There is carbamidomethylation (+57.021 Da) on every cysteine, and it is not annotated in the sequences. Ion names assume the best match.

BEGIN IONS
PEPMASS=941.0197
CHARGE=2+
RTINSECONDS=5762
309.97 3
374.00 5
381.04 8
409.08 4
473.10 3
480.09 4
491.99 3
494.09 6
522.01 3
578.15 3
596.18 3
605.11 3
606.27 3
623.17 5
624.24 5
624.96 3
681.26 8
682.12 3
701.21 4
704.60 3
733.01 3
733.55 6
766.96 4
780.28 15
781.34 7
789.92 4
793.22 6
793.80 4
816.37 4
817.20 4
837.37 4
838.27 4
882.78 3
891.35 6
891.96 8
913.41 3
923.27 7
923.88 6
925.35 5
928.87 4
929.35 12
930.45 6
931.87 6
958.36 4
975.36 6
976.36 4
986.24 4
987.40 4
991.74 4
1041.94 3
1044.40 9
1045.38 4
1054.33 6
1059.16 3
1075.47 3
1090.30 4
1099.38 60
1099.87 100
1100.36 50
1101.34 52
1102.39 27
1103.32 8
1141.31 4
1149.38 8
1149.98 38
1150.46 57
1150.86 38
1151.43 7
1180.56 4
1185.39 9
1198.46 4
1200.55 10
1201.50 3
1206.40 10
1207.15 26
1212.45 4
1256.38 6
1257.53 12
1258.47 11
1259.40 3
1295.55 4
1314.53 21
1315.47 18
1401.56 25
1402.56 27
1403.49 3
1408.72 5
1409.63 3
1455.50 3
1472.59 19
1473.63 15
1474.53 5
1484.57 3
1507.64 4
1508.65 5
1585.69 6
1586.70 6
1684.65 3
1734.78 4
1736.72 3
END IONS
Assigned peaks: 374.00 y4+, 473.10 y5+ +V, 816.37 y8+ +DDL, 929.35 y9+ +L, 1044.40 y10+ +D, 1101.34 y11+ +G, 1200.55 y12+ +V, 1257.53 y13+ +G, 1314.53 y14+ +G, 1401.56 y15+ +S, 1472.59 y16+ +A, 1585.69 y17+ +I, 891.35 y19++ +PV, 409.08 b4+, 480.09 b5+ +A, 624.24 b7+ +SG, 681.26 b8+ +G, 780.28 b9+ +V, 837.37 b10+ +G, 1180.56 b13+ +DLD, 1295.55 b14+ +D, 1408.72 b15+ +L, 1507.64 b16+ +V, 1734.78 b19+ +AGV, 1455.50 y16-NH3+, 381.04 a4+, 596.18 a7+, 931.87 precursor-H2O++, 682.12 b8+ iso1, 781.34 b9+ iso1, 930.45 y9+ iso1, 1045.38 y10+ iso1, 1102.39 y11+ iso1, 1201.50 y12+ iso1, 1258.47 y13+ iso1, 1315.47 y14+ iso1, 1402.56 y15+ iso1, 1409.63 b15+ iso1, 1473.63 y16+ iso1, 1586.70 y17+ iso1
Possible sequences:
1. VPVIASGGVGDLDDLVAGVK	0.99
Chemical formula: C83H141N21O28
Monoisotopic mass: 1880.0255 Da
Matched intensity: 39%
Precursor neutral mass: 1880.025 Da

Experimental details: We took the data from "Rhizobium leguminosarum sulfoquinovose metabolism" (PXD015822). Source organism: Rhizobium cf. leguminosarum. Experimental condition: material: whole cell lysate; treatment: sulfoquinovose. The digestion used trypsin. Instrument: LTQ Orbitrap Elite; fragmentation: CID. Expect fragment mass errors of up to 0.5 m/z.